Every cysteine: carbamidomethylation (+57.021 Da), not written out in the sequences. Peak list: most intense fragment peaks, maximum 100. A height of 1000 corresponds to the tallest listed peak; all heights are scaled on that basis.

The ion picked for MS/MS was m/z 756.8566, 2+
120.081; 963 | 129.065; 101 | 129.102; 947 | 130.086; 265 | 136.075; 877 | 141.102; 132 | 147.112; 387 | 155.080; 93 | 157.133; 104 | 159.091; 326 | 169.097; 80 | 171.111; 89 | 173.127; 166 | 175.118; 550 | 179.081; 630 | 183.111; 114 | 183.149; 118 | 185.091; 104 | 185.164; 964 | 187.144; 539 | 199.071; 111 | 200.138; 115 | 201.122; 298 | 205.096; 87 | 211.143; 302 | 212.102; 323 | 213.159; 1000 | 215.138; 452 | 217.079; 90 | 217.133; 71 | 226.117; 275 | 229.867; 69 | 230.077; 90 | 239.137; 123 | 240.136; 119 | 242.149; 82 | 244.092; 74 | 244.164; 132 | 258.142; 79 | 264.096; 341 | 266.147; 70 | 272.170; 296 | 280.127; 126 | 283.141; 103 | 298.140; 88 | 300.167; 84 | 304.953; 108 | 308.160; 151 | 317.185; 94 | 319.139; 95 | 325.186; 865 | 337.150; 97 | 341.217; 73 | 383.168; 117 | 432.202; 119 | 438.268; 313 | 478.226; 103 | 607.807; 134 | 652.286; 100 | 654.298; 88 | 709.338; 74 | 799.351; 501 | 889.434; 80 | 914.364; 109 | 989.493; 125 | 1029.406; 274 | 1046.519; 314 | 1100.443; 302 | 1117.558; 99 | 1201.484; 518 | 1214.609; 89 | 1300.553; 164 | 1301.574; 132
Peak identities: 175.12: y1 +R; 272.17: y2 +P; 432.20: y3 +C; 652.29: y5 +GY; 799.35: y6 +F; 1029.41: y8 +DD; 1100.44: y9 +A; 1201.48: y10 +T; 1300.55: y11 +V; 213.16: b2 +LV; 185.16: a2; 120.08: Imm-F; 136.08: Imm-Y
Best match: LVVTADDFGYCPR
Confidence: 0.99
Mods: only the fixed ones; Theoretical neutral mass: 1511.7079 Da; Cleavages seen: 9 of 12; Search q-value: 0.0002; From protein: Carbohydrate deacetylase (Ydjc, Q14BV6); Protein positions: 8-20; Measured neutral mass: 1511.699 Da; Order not fixed by the main ion series: L1-V2, G9-Y10

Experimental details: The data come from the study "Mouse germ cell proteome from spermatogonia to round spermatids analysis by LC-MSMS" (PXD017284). Species sampled: Mus musculus. Experimental condition: material: male germ cells; fraction: fraction 3. The peptides come from proteins digested with trypsin. Measured on Q Exactive HF (HCD).